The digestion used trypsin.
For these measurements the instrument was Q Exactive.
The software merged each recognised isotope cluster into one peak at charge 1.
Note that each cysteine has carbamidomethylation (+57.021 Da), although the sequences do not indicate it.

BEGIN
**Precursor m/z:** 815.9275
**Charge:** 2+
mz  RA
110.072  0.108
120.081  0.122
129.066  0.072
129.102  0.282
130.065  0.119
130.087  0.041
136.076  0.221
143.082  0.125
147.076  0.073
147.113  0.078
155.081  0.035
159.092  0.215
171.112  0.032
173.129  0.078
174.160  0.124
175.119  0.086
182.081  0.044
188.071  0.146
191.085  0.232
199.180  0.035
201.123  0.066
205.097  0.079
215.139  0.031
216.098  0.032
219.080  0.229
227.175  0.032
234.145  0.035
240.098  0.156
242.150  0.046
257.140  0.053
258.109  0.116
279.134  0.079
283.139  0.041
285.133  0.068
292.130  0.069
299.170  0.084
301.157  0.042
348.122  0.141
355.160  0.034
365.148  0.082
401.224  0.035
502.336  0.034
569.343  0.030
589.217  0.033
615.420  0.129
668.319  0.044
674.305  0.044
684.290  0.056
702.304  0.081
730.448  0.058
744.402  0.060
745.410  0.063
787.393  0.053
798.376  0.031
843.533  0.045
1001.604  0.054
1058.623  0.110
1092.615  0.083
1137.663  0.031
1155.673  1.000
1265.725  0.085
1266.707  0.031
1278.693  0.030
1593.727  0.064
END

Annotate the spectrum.
175.119 -> y(1); 191.085 -> a(2); 216.098 -> internal GGT; 219.080 -> b(2); 283.139 -> internal QPG; 348.122 -> b(3); 355.160 -> internal EQP; 502.336 -> y(4); 569.343 -> y(11)-H2O^2+; 615.420 -> y(5); 730.448 -> y(6); 843.533 -> y(7); 1001.604 -> y(9); 1058.623 -> y(10); 1137.663 -> y(11)-H2O; 1155.673 -> y(11); 1265.725 -> y(12)-H2O; 1266.707 -> y(12)-NH3

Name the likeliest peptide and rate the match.
* SMEQPGGTLDLTLIR: very strong